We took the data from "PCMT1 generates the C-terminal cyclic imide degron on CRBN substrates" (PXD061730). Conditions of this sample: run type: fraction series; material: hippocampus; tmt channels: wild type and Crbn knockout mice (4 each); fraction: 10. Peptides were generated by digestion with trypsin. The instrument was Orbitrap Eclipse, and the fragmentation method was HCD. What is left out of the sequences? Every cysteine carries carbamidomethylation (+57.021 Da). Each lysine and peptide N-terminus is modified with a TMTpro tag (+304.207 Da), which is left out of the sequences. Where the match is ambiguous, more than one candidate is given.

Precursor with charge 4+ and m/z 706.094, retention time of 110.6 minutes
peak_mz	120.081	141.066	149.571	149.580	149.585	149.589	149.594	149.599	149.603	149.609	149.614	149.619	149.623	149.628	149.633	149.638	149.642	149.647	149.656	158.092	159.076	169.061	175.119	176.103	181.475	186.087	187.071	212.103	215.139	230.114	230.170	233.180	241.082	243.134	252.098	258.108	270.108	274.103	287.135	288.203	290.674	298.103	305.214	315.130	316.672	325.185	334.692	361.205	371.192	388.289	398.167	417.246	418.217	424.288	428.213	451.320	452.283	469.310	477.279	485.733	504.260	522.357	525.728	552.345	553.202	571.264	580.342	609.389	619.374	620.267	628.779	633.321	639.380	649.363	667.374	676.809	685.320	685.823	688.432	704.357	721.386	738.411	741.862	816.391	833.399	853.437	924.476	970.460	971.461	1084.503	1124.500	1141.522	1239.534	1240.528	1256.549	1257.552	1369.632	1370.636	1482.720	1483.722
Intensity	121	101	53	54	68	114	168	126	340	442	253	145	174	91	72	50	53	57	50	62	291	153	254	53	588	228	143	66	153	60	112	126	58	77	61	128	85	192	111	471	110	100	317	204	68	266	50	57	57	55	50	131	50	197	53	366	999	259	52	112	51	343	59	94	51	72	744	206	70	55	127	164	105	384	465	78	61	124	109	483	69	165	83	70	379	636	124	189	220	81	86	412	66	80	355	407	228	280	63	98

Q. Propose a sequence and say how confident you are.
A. FQSADATGQELLDGNHEASEEIR [0.99]

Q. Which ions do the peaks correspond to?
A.
- y1, 175.12
- y2, 288.20
- y3, 417.25
- y5, 633.32
- y6, 704.36
- y7, 833.40
- y8, 970.46
- y8²⁺, 485.73
- y9, 1084.50
- y10, 1141.52
- y10²⁺, 571.26
- y11, 1256.55
- y11²⁺, 628.78
- y12, 1369.63
- y12²⁺, 685.32
- y13, 1482.72
- y13²⁺, 741.86
- b1, 452.28
- b2, 580.34
- b3, 667.37
- b4, 738.41
- b5, 853.44
- b6, 924.48
- y1-NH3, 158.09
- y10-NH3, 1124.50
- y11-NH3, 1239.53
- y11-NH3²⁺, 620.27
- y12-NH3²⁺, 676.81
- b3-H2O, 649.36
- b4-NH3, 721.39
- a1, 424.29
- a2, 552.35
- a3, 639.38
- internal SA-H2O, 141.07
- internal SA, 159.08
- internal GQ, 186.09
- internal AD, 187.07
- internal ATG-H2O, 212.10
- internal EL-CO, 215.14
- internal ATG, 230.11
- internal EL, 243.13
- internal QE, 258.11
- internal SAD, 274.10
- internal QSA, 287.14
- internal GQE, 315.13
- internal QEL, 371.19
- internal GQEL, 428.21
- imm F, 120.08
- cleaved tag, 305.21
- y8 iso1, 971.46
- y11-NH3 iso1, 1240.53
- y11 iso1, 1257.55
- y12 iso1, 1370.64
- y13 iso1, 1483.72